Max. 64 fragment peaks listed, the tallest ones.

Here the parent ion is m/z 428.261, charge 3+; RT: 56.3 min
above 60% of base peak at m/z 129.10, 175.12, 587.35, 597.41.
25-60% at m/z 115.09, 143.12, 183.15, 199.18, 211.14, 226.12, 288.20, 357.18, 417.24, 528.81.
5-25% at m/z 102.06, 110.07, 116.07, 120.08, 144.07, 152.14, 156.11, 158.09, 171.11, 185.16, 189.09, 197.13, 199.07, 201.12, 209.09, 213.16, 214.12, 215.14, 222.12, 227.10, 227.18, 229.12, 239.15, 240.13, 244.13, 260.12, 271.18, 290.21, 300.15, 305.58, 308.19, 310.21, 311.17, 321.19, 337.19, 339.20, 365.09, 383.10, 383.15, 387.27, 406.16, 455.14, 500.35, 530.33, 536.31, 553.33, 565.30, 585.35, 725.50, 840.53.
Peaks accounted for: y1 +R at 175.12; y2 +I at 288.20; y3 +V at 387.27; y4 +L at 500.35; y5 +P at 597.41; y6 +K at 725.50; y7 +D at 840.53; y9 2+ +DT at 528.81; y10 2+ +L at 585.35; b2 +LL at 227.18; y1-NH3 at 158.09; y2-NH3 at 271.18; a2 at 199.18; int PLV at 310.21
Best hit: LLDTDKPLVIR (confident)
Modified residues: none
Formula: C58H103N15O17
Share of listed intensity explained: 34%
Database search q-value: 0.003
Organism: Brugia malayi
Precursor neutral mass: 1281.761 Da
Order not fixed by the main ion series: D3-T4

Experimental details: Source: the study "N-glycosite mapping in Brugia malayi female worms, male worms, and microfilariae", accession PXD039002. The sample under study is from Brugia malayi. Sample conditions: material: microfilariae; time: microfilariae; treatment: PNGase F deglycosylation in 18O water; extract: total tryptic peptides (no enrichment). Proteins were subjected to digestion with trypsin. Instrument: Q Exactive (fragmentation by HCD).